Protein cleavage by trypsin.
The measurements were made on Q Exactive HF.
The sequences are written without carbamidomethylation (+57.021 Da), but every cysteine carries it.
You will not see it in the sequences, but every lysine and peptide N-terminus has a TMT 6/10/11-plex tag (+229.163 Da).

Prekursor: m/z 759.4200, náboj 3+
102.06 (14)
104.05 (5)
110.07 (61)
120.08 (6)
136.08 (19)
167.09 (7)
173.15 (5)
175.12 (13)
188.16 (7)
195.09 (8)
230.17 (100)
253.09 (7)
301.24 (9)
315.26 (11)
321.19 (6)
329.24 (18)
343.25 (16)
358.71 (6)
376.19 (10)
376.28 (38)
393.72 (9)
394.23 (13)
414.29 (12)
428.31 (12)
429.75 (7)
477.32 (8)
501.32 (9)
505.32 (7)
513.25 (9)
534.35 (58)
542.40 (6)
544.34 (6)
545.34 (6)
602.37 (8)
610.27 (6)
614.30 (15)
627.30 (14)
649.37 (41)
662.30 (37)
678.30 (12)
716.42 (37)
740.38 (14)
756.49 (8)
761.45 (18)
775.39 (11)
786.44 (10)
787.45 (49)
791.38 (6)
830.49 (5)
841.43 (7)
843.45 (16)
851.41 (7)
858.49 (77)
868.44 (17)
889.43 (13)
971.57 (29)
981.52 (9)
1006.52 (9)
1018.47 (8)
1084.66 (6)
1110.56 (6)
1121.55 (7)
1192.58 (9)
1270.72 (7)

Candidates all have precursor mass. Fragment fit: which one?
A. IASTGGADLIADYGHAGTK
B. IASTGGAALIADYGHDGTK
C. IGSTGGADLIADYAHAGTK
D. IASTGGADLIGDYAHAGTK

B, which is IASTGGAALIADYGHDGTK. For the b and y ions, the match counts are 9 for A, 20 for B, 4 for C and 9 for D.

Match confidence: near certain
Explained peaks:
110.07	immonium H
136.08	immonium Y
167.09	int GH-CO
195.09	int GH
230.17	cleaved tag
253.09	int HD
315.26	a(1)
343.25	b(1)
376.28	y(1)
393.72	y(5)^2+
414.29	b(2)
477.32	y(2)
501.32	b(3)
534.35	y(3)
602.37	b(4)
649.37	y(4)
716.42	b(6)
786.44	y(5)
787.45	b(7)
830.49	a(8)
843.45	y(6)
858.49	b(8)
971.57	b(9)
1006.52	y(7)
1084.66	b(10)
1121.55	y(8)
1192.58	y(9)
1270.72	b(12)
Further peaks fit a co-eluting peptide: MEGDLNEM[Oxidation]EIQLNHSNR, 3+, precursor 759.03. Ions: y(1) 175.12, y(3) 376.19, y(4) 513.25, y(5) 627.30, b(4) 662.30, y(6) 740.38, b(5) 775.39, y(7) 868.44, b(6) 889.43, y(8) 981.52, b(7) 1018.47, y(9) 1110.56